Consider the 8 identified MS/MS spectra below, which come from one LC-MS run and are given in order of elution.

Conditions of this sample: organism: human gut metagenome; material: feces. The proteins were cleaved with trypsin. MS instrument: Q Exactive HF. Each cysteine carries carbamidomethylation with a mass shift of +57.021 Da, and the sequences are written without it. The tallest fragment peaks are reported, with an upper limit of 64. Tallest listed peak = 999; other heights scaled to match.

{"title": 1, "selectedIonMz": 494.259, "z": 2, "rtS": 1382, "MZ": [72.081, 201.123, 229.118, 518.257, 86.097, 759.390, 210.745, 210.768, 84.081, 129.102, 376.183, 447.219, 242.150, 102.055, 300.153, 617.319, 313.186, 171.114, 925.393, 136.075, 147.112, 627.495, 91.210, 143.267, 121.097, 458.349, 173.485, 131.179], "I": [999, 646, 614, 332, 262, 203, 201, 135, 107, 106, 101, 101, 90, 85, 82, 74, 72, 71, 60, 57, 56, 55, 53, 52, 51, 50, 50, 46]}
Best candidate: VEAAVAANDK
ID confidence: confident
Annotated peaks:
| m/z | ion |
|---|---|
| 72.08 | V immonium |
| 84.08 | K-NH3 immonium |
| 102.06 | E immonium |
| 129.10 | y1-H2O |
| 147.11 | y1 |
| 171.11 | internal AV |
| 201.12 | a2 |
| 229.12 | b2 |
| 242.15 | internal AAV |
| 300.15 | b3 |
| 313.19 | internal AAVA |
| 376.18 | y3 |
| 447.22 | y4 |
| 518.26 | y5 |
| 617.32 | y6 |
| 759.39 | y8 |

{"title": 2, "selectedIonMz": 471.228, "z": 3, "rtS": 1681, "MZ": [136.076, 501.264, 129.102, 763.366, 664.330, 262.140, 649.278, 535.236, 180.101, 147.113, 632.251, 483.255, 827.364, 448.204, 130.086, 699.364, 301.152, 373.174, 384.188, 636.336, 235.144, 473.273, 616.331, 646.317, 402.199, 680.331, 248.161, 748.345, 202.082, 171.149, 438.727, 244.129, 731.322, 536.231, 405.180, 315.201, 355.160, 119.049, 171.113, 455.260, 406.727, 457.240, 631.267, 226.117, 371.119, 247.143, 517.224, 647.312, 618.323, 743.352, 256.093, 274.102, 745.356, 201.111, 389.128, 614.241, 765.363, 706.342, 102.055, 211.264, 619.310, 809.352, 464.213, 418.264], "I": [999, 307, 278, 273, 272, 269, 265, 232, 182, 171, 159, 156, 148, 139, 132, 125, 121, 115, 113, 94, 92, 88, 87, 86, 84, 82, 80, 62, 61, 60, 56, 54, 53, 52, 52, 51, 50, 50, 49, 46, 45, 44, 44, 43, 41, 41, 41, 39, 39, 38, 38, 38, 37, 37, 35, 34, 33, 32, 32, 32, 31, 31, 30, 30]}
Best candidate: KGDTVYVNSGEDK
ID confidence: confident
Annotated peaks:
| m/z | ion |
|---|---|
| 102.06 | E immonium |
| 129.10 | y1-H2O |
| 130.09 | y1-NH3 |
| 136.08 | Y immonium |
| 147.11 | y1 |
| 202.08 | internal NS |
| 244.13 | y2-H2O |
| 256.09 | internal GDT-H2O |
| 262.14 | y2 |
| 274.10 | internal GDT |
| 301.15 | b3 |
| 373.17 | y3-H2O |
| 384.19 | b4-H2O |
| 389.13 | internal SGED |
| 402.20 | b4 |
| 448.20 | y4 |
| 464.21 | internal YVNS |
| 473.27 | a5 |
| 483.26 | b5-H2O |
| 501.26 | b5 |
| 517.22 | y5-H2O |
| 535.24 | y5 |
| 536.23 | y5+i |
| 631.27 | y6-H2O |
| 632.25 | y6-NH3 |
| 636.34 | a6 |
| 646.32 | b6-H2O |
| 647.31 | b6-H2O+i |
| 649.28 | y6 |
| 664.33 | b6 |
| 706.34 | prec^2 |
| 731.32 | y7-NH3 |
| 748.35 | y7 |

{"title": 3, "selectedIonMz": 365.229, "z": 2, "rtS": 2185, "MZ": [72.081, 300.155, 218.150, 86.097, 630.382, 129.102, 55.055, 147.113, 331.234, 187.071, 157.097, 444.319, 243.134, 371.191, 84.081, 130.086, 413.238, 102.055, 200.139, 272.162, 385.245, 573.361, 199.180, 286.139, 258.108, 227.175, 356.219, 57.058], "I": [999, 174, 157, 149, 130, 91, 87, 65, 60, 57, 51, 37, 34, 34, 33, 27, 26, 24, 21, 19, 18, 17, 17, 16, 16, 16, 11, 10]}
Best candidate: VGELIAK
ID confidence: confident
Annotated peaks:
| m/z | ion |
|---|---|
| 72.08 | V immonium |
| 84.08 | K-NH3 immonium |
| 86.10 | L/I immonium |
| 102.06 | E immonium |
| 129.10 | a2 |
| 130.09 | y1-NH3 |
| 147.11 | y1 |
| 157.10 | b2 |
| 187.07 | internal GE |
| 199.18 | internal LI-CO |
| 200.14 | y2-H2O |
| 218.15 | y2 |
| 227.18 | internal LI |
| 243.13 | internal EL |
| 286.14 | b3 |
| 300.16 | internal GEL |
| 331.23 | y3 |
| 356.22 | internal ELI |
| 413.24 | internal GELI |
| 444.32 | y4 |
| 573.36 | y5 |
| 630.38 | y6 |

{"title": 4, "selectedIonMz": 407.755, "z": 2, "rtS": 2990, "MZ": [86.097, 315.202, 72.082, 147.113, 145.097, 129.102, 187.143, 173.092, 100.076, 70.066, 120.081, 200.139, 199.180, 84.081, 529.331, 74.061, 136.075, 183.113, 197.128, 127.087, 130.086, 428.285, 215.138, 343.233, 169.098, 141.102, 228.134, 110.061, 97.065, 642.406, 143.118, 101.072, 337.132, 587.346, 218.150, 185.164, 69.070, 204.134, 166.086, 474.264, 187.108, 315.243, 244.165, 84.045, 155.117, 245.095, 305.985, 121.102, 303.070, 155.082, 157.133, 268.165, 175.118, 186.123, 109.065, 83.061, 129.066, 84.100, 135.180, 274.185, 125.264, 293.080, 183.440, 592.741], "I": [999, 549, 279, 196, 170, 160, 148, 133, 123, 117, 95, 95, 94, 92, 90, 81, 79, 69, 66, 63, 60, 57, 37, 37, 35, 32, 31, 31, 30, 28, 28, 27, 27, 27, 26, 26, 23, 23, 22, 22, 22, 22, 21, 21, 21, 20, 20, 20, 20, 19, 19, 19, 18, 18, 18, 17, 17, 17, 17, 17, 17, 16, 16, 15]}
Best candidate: ATITIPAK
ID confidence: confident
Annotated peaks:
| m/z | ion |
|---|---|
| 70.07 | P immonium |
| 74.06 | T immonium |
| 84.08 | K-NH3 immonium |
| 86.10 | L/I immonium |
| 129.10 | y1-H2O |
| 130.09 | y1-NH3 |
| 141.10 | internal PA-CO |
| 145.10 | a2 |
| 147.11 | y1 |
| 155.08 | b2-H2O |
| 169.10 | internal PA |
| 173.09 | b2 |
| 187.14 | internal TI-CO |
| 197.13 | internal TI-H2O |
| 200.14 | y2-H2O |
| 215.14 | internal TI |
| 218.15 | y2 |
| 268.17 | b3-H2O |
| 315.20 | y3 |
| 428.29 | y4 |
| 529.33 | y5 |

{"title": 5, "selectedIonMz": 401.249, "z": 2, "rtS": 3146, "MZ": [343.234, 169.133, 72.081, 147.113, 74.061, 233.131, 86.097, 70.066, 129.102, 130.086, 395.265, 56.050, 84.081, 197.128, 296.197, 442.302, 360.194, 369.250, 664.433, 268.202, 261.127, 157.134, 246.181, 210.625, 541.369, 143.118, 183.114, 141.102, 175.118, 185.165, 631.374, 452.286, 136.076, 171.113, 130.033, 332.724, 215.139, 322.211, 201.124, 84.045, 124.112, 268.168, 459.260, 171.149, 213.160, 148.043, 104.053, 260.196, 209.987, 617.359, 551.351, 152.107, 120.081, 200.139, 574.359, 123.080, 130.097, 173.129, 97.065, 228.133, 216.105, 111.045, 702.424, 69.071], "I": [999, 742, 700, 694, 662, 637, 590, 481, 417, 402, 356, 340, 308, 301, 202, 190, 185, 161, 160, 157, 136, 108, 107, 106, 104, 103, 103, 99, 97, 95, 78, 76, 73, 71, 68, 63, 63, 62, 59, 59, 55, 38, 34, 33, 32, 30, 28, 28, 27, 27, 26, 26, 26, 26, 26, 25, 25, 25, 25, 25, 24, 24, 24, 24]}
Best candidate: M[Oxidation]IVVPVK
ID confidence: confident
Annotated peaks:
| m/z | ion |
|---|---|
| 70.07 | P immonium |
| 72.08 | V immonium |
| 84.08 | K-NH3 immonium |
| 86.10 | L/I immonium |
| 104.05 | M immonium |
| 129.10 | y1-H2O |
| 130.09 | y1-NH3 |
| 147.11 | y1 |
| 185.17 | internal IV-CO |
| 197.13 | b2-CH4SO |
| 213.16 | internal IV |
| 233.13 | a2 |
| 246.18 | y2 |
| 261.13 | b2 |
| 296.20 | b3-CH4SO |
| 343.23 | y3 |
| 360.19 | b3 |
| 369.25 | prec-CH4SO^2 |
| 395.27 | b4-CH4SO |
| 442.30 | y4 |
| 459.26 | b4 |
| 541.37 | y5 |

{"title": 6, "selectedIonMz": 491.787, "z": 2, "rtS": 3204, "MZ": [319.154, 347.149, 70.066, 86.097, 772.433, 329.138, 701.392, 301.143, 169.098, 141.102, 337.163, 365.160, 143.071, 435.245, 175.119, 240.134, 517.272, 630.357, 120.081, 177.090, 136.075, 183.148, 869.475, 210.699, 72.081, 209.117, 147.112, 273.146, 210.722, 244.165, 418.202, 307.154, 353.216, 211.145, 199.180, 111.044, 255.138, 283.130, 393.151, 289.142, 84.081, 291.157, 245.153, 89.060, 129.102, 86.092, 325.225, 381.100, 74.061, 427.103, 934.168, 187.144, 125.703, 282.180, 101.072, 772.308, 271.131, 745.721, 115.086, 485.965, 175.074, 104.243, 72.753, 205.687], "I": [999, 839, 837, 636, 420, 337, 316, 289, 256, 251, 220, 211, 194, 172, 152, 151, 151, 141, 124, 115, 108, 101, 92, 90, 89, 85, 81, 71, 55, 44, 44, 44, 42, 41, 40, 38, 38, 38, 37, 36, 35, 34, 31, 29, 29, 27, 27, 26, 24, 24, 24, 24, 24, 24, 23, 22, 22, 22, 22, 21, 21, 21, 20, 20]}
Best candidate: IPAALVNER
ID confidence: confident
Annotated peaks:
| m/z | ion |
|---|---|
| 70.07 | P immonium |
| 72.08 | V immonium |
| 86.10 | L/I immonium |
| 175.12 | y1 |
| 183.15 | a2 |
| 211.15 | b2 |
| 240.13 | internal PAA |
| 282.18 | b3 |
| 325.23 | a4 |
| 353.22 | b4 |
| 418.20 | y3 |
| 435.25 | y8^2 |
| 517.27 | y4 |
| 630.36 | y5 |
| 701.39 | y6 |
| 772.43 | y7 |
| 869.48 | y8 |

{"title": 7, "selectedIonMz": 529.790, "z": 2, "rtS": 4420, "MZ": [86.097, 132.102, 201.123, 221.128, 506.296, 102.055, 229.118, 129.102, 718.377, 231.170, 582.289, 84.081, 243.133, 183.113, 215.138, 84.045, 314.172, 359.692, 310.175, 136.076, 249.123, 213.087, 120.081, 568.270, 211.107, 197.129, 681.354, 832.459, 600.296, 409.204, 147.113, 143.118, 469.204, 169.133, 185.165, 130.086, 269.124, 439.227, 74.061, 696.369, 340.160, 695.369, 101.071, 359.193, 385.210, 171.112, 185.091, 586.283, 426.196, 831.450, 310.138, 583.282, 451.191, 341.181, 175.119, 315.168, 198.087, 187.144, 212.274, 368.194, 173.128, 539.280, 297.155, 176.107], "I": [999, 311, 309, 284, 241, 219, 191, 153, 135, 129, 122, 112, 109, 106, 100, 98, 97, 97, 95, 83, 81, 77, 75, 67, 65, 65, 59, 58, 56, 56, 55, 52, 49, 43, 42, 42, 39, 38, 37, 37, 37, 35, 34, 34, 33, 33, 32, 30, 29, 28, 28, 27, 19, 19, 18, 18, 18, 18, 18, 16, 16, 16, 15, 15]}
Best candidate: IEAAGGTVEVI
ID confidence: confident
Annotated peaks:
| m/z | ion |
|---|---|
| 74.06 | T immonium |
| 84.05 | E-H2O immonium |
| 86.10 | L/I immonium |
| 102.06 | E immonium |
| 132.10 | y1 |
| 215.14 | a2 |
| 231.17 | y2 |
| 243.13 | b2 |
| 314.17 | b3 |
| 315.17 | internal GGTV |
| 385.21 | b4 |
| 582.29 | b7-H2O |
| 600.30 | b7 |
| 681.35 | b8-H2O |

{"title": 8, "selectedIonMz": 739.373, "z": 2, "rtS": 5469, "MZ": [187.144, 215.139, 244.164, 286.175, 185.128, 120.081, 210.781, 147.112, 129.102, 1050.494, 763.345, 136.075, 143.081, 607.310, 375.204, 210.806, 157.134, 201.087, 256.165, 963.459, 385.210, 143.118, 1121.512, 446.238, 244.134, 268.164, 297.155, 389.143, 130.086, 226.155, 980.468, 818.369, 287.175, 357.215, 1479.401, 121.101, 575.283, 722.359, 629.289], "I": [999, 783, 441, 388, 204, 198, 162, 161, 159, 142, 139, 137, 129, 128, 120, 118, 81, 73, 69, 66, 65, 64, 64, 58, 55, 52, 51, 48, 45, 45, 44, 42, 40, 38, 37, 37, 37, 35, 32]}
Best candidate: TLAAASSLGMEAMPK
ID confidence: confident
Annotated peaks:
| m/z | ion |
|---|---|
| 129.10 | y1-H2O |
| 130.09 | y1-NH3 |
| 143.08 | internal AA |
| 147.11 | y1 |
| 157.13 | internal LA-CO |
| 185.13 | internal LA |
| 187.14 | a2 |
| 201.09 | internal EA |
| 215.14 | b2 |
| 226.16 | y2-H2O |
| 244.16 | y2 |
| 256.17 | internal LAA |
| 268.16 | b3-H2O |
| 286.18 | b3 |
| 287.18 | b3+i |
| 357.22 | b4 |
| 375.20 | y3 |
| 389.14 | internal GMEA |
| 446.24 | y4 |
| 575.28 | y5 |
| 763.35 | y7 |
| 963.46 | y9 |
| 1050.49 | y10 |